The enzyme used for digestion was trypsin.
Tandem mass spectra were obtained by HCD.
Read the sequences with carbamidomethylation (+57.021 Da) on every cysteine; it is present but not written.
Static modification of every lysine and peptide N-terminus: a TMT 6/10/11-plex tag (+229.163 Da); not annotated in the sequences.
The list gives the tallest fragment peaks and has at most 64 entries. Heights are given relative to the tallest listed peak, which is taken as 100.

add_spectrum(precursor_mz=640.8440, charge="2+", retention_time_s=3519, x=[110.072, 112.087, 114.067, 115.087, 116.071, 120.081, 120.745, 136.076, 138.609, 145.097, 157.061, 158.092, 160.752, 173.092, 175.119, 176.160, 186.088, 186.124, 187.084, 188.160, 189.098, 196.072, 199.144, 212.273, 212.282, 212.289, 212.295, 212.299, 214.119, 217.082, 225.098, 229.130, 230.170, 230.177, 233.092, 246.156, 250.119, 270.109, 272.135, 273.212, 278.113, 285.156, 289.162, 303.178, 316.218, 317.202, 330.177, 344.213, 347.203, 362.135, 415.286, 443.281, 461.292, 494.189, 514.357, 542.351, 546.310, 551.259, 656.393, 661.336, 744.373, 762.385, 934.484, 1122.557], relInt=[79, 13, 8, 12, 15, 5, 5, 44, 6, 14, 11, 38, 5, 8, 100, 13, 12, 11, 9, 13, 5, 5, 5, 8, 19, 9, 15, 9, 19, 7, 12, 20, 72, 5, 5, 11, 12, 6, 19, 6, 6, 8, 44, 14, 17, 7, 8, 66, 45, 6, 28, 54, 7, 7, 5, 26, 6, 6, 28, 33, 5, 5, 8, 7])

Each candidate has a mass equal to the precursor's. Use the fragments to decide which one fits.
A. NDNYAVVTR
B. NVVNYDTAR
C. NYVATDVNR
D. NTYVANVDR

Best fit: B
Matched b and y fragment ions: 2 for A, 8 for B, 3 for C and 2 for D.

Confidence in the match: confident, 99%
Peak identities: R-NH3 immonium = 112.087, Y immonium = 136.076, internal TA-CO = 145.097, y(1)-NH3 = 158.092, internal TA = 173.092, y(1) = 175.119, internal VN-CO = 186.124, internal VV = 199.144, internal VN = 214.119, internal DT = 217.082, y(2)-NH3 = 229.130, intact tag = 230.170, y(2) = 246.156, internal NY-CO = 250.119, internal NY = 278.113, a(1) = 316.218, y(3)-NH3 = 330.177, b(1) = 344.213, y(3) = 347.203, a(2) = 415.286, b(2) = 443.281, internal NYDT = 494.189, a(3) = 514.357, b(3) = 542.351, b(4) = 656.393, b(6) = 934.484